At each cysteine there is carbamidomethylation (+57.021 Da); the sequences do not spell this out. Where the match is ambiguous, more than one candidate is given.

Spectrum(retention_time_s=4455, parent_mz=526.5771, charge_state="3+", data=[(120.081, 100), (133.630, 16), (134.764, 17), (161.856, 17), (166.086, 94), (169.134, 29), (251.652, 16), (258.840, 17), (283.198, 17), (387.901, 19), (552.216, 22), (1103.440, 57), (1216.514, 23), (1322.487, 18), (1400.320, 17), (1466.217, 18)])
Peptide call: DSNAQRNDSDLPVF
Match confidence: 60%
Alternative assignments: none
Measured neutral mass: 1576.709 Da
Ion assignments:
120.081 imm. F
166.086 y1
552.216 b10++
1103.440 b10
1216.514 b11

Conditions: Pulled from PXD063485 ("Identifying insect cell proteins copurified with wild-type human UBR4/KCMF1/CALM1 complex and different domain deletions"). Sample organism: Trichoplusia ni. Experimental condition: strain: High Five cells; material: purified recombinant human UBR4/KCMF1/CALM1 complex with copurified insect proteins; extract: HisTrap affinity and size-exclusion purification. Protein digestion was performed with Asp-N. How were the spectra acquired? On Orbitrap Exploris 480, using HCD.